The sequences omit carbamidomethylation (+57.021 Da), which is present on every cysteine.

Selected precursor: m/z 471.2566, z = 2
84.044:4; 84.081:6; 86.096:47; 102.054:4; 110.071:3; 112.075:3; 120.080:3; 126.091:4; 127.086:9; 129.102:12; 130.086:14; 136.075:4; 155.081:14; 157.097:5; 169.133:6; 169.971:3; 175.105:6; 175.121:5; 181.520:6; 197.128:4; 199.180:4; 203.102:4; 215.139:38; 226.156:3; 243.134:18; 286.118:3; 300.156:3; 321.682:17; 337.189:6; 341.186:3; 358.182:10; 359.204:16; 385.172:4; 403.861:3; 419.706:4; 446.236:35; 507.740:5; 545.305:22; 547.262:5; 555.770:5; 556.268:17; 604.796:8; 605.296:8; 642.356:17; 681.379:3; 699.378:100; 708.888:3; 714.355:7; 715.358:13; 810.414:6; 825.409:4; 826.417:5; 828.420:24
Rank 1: LEGPVSPSR
Chance of being right: 99%
Modified residues: none
Elemental formula: C40H68N12O14
Theoretical neutral mass: 940.4978 Da
Backbone bonds with an ion: 7 of 8
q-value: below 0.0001
Protein match: DNA topoisomerase I (TGME49_234360, S8F040)
Protein positions: 171-179
Taxon: Toxoplasma gondii
Measured neutral mass: 940.499 Da
Ion assignments:
  699.378 y7
  86.096 imm. L/I
  215.139 a2
  446.236 y4
  828.420 y8
  545.305 y5
  243.134 b2
  642.356 y6
  321.682 y6^2
  359.204 y3
  155.081 internal-GP
  127.086 internal-GP-28
  169.133 internal-PV-28
  810.414 y8-18
  175.121 y1
  84.044 imm. E-18
  102.054 imm. E
  197.128 internal-PV
  300.156 b3
  341.186 y7-18^2

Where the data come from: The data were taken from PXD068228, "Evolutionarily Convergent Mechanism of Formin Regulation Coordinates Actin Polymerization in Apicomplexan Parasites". The origin of the sample is Toxoplasma gondii ME49. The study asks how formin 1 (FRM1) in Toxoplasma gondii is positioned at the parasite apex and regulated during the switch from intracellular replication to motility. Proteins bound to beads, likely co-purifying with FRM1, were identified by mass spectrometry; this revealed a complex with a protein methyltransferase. Experimental condition: strain: ME49; extract: in-gel tryptic digest. Protease: trypsin. Note that the instrument was Orbitrap Eclipse.